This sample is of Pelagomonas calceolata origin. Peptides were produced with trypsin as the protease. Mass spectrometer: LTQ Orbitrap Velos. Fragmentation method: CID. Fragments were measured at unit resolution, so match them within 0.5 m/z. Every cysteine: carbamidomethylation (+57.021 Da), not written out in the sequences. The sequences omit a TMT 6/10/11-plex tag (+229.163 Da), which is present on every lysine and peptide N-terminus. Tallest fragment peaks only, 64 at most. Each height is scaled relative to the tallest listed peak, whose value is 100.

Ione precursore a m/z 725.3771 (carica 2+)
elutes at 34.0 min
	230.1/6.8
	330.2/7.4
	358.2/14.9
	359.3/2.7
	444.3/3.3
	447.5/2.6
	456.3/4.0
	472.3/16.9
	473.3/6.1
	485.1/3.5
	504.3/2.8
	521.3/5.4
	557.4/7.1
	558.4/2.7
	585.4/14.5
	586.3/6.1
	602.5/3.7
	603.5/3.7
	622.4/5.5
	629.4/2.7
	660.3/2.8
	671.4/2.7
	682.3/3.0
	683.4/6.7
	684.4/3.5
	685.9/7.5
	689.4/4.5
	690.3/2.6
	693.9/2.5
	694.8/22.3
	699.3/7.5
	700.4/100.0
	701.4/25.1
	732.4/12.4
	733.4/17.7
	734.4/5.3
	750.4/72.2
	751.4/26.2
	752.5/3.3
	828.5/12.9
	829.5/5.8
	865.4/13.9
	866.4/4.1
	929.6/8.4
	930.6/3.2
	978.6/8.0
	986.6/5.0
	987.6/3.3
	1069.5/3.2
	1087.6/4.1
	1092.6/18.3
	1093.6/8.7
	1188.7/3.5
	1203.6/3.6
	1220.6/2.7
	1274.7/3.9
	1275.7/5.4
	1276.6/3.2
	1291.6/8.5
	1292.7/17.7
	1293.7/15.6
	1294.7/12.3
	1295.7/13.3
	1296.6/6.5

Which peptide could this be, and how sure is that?
QNLDQTGTTSR 0.99

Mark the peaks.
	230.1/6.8 ?
	330.2/7.4 a1+
	358.2/14.9 b1+
	359.3/2.7 b1+ 13C
	444.3/3.3 a2+
	447.5/2.6 ?
	456.3/4.0 ?
	472.3/16.9 b2+
	473.3/6.1 b2+ 13C
	485.1/3.5 ?
	504.3/2.8 y5-NH3+
	521.3/5.4 y5+
	557.4/7.1 a3+
	558.4/2.7 ?
	585.4/14.5 b3+
	586.3/6.1 b3+ 13C
	602.5/3.7 ?
	603.5/3.7 ?
	622.4/5.5 y6+
	629.4/2.7 ?
	660.3/2.8 ?
	671.4/2.7 ?
	682.3/3.0 ?
	683.4/6.7 b4-NH3+
	684.4/3.5 b4-NH3+ 13C
	685.9/7.5 ?
	689.4/4.5 ?
	690.3/2.6 ?
	693.9/2.5 ?
	694.8/22.3 ?
	699.3/7.5 ?
	700.4/100.0 b4+
	701.4/25.1 b4+ 13C
	732.4/12.4 y7-H2O+
	733.4/17.7 y7-NH3+
	734.4/5.3 y7-NH3+ 13C
	750.4/72.2 y7+
	751.4/26.2 y7+ 13C
	752.5/3.3 ?
	828.5/12.9 b5+
	829.5/5.8 b5+ 13C
	865.4/13.9 y8+
	866.4/4.1 y8+ 13C
	929.6/8.4 b6+
	930.6/3.2 b6+ 13C
	978.6/8.0 y9+
	986.6/5.0 b7+
	987.6/3.3 b7+ 13C
	1069.5/3.2 b8-H2O+
	1087.6/4.1 b8+
	1092.6/18.3 y10+
	1093.6/8.7 y10+ 13C
	1188.7/3.5 b9+
	1203.6/3.6 ?
	1220.6/2.7 ?
	1274.7/3.9 ?
	1275.7/5.4 b10+
	1276.6/3.2 b10+ 13C
	1291.6/8.5 ?
	1292.7/17.7 ?
	1293.7/15.6 ?
	1294.7/12.3 ?
	1295.7/13.3 ?
	1296.6/6.5 ?

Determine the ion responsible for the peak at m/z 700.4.
Ion: b4+. m/z: 700.4. Corresponds to the first 4 residues (QNLD), charge 1+.

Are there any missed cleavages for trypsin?
No missed cleavages.

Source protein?
transketolase (PCAL00307_LOCUS8523, A0A7S4E6F1), residues 579 to 589; it is shared, with other genes numbering 1.

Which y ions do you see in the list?
y5, y6, y7, y8, y9 and y10.